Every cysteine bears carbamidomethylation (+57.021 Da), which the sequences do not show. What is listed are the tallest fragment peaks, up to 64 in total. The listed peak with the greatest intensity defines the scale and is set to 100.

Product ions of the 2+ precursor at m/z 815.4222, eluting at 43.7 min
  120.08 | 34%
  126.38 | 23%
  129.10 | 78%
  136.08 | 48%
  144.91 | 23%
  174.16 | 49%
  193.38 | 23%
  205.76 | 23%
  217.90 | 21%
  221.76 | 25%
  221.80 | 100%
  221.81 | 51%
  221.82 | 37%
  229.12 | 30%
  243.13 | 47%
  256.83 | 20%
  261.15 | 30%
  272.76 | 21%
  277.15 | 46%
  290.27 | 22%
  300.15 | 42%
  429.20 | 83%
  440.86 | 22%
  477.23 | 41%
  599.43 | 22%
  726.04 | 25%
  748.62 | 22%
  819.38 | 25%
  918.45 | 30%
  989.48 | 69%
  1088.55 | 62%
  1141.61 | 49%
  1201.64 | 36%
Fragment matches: y1-H2O = 129.10, y2 = 261.15, b3 = 300.15, b4 = 429.20, y4 = 477.23, y7 = 819.38, y8 = 918.45, y9 = 989.48, y10 = 1088.55, y11 = 1201.64
Match: ADLEIVAVNDLTDNK, probability 99%
Mods: none
Formula: C69H116N18O27
Matched intensity: 39%
Backbone bonds with an ion: 8 of 14
Measured neutral mass: 1628.830 Da
Stretches of unproven order: A1-L3, N9-L11, T12-D13, N14-K15

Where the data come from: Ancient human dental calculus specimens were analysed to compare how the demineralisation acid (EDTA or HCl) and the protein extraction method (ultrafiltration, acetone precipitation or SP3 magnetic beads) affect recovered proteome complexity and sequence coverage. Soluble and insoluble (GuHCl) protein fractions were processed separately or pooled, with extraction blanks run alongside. Cleavage enzyme: trypsin.